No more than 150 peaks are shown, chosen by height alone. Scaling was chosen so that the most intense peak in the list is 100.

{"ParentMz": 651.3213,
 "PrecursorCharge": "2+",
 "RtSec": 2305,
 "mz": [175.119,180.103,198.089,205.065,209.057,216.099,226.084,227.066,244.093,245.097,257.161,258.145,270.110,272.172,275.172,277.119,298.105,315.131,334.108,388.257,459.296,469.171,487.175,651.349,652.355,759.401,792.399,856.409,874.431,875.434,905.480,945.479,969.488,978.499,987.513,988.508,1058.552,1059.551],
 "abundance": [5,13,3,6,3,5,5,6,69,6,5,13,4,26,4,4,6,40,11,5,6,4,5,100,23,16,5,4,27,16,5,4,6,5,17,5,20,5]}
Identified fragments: y(2) = 275.172; y(3) = 388.257; y(4) = 459.296; y(7) = 759.401; y(8) = 874.431; y(9) = 987.513; y(10) = 1058.552; b(2) = 244.093; b(3) = 315.131; y(2)-18 = 257.161; y(2)-17 = 258.145; b(2)-18 = 226.084; b(2)-17 = 227.066; b(3)-17 = 298.105; a(2) = 216.099; b(2) M+1 = 245.097; y(8) M+1 = 875.434; y(9) M+1 = 988.508; y(10) M+1 = 1059.551
Assignment: DQALDGQDAIQK
Estimated probability: 99%
Close rivals: none
Mods: none
Chemical formula: C53H88N16O22
Monoisotopic mass: 1300.6259 Da
Error: +1.6 ppm
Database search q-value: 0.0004
Protein match: Ribosome recycling factor domain-containing protein (THAPSDRAFT_225, B8BSB1)
Precursor neutral mass: 1300.628 Da
Order not fixed by the main ion series: D1-Q2, G6-D8, Q11-K12

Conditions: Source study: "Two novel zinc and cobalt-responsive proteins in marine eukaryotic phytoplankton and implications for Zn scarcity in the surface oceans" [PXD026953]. Sample details: organism: Thalassiosira pseudonana; strain: CCMP1335; material: whole cells; treatment: cobalt added (no zinc); time: log phase; medium: EDTA-buffered trace metal seawater medium. Proteins were digested with trypsin. Data acquired on Q Exactive.